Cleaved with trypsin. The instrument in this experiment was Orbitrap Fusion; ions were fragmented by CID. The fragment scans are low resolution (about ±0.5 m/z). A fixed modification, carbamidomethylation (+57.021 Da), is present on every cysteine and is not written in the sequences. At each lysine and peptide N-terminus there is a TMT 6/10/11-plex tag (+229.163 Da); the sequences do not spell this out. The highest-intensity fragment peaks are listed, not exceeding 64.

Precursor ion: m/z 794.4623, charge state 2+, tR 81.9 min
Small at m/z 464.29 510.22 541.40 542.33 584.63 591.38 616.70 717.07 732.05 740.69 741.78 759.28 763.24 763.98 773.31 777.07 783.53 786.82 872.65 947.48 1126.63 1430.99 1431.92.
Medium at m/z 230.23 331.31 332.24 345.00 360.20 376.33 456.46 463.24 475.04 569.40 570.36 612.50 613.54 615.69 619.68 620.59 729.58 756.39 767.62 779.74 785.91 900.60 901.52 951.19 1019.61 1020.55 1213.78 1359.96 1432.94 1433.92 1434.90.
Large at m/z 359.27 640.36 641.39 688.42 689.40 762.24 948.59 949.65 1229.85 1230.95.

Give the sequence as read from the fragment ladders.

Taking the precursor at m/z 794.4623 with its charge of 2+, we get a neutral mass of 1586.910 Da.

The y ions, taken from the C-terminus, build up from water plus a proton (19.018):
y1 376.33: +357.31 = K(+229.16)
y2 463.24: +86.91 = S
y3 591.38: +128.14 = Q
y4 688.42: +97.04 = P
y6 948.59: +260.17 = a gap, perhaps E + M, or F + L/I, or L/I + M(+15.99), or P + Y
y7 1019.61: +71.02 = A
y9 1229.85: +210.24 = a gap, perhaps L/I + P
Taking the last y ion from MH+ leaves 358.07 = E with the terminal +229.16

b-ion series, N-terminus onward, starting at 1.007 (a proton):
b1 359.27: +358.26 = E with the terminal +229.16
b3 569.40: +210.13 = a gap, perhaps L/I + P
b4 640.36: +70.96 = A
b6 900.60: +260.24 = a gap, perhaps E + M, or F + L/I, or L/I + M(+15.99), or P + Y

That gives E[gap 210.13]A[gap 260.24]PQSK; these steps do not settle the rest.

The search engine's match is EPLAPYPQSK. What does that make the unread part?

Gap 210.13 -> PL (210.137)
Gap 260.24 -> PY (260.116)
Peptide mass: 1586.907 Da (calculated).

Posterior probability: 99%
What each peak is: 376.33: y(1); 463.24: y(2); 591.38: y(3); 688.42: y(4); 948.59: y(6); 475.04: y(6)++; 1019.61: y(7); 1229.85: y(9); 615.69: y(9)++; 359.27: b(1); 569.40: b(3); 640.36: b(4); 900.60: b(6); 331.31: a(1); 541.40: a(3); 612.50: a(4); 872.65: a(6); 360.20: b(1) isotope